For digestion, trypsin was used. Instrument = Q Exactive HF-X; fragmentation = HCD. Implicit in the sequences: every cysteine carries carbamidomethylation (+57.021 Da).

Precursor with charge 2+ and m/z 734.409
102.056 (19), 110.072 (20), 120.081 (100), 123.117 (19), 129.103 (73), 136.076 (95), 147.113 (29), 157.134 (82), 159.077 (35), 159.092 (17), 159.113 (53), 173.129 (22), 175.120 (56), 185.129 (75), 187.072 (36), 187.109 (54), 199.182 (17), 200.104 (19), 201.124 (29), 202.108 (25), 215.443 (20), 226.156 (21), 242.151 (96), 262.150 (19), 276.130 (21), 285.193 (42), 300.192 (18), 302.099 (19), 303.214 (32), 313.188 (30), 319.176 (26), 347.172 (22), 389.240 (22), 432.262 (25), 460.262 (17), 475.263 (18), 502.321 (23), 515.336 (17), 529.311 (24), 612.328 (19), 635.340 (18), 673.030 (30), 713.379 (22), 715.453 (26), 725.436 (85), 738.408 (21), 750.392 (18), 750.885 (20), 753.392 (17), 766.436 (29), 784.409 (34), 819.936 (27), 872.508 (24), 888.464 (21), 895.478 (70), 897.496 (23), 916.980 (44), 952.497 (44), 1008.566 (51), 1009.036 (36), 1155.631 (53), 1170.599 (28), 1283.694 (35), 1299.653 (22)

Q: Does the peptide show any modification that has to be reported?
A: Nope.

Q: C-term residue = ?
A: Lysine, symbol K.

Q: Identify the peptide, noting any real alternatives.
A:
- LAGAFIETYLLEK | firm, 99%

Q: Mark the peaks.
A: [(102.056, "imm E"), (120.081, "imm F"), (129.103, "y1-H2O"), (136.076, "imm Y"), (147.113, "y1"), (157.134, "a2"), (185.129, "b2"), (200.104, "internal-AGA"), (242.151, "b3"), (285.193, "a4"), (313.188, "b4"), (347.172, "internal-AGAF"), (389.240, "y3"), (432.262, "a5"), (460.262, "b5"), (502.321, "y4"), (766.436, "y6"), (895.478, "y7"), (1008.566, "y8"), (1155.631, "y9"), (1283.694, "y11")]

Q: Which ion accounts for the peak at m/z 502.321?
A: It is y4 at m/z 502.321: the last 4 residues (LLEK), charge 1+.

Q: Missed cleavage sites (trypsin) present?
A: No site was missed.

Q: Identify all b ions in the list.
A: b2, b3, b4 and b5.